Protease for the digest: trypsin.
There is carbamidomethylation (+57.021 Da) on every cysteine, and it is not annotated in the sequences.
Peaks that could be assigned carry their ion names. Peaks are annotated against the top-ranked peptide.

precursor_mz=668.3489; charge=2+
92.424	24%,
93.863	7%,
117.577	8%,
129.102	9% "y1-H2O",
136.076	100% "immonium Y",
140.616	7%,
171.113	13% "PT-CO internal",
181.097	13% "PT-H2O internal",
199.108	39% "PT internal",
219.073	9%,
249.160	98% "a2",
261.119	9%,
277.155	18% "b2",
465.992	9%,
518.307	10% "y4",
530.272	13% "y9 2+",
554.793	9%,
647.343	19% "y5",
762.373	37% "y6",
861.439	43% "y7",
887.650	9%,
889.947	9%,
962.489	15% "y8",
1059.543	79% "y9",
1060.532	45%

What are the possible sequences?
IYPTVDENTRK
Match probability: 0.99

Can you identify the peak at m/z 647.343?
The peak at m/z 647.343 comes from y5, that is, the last 5 residues (ENTRK), charge 1+.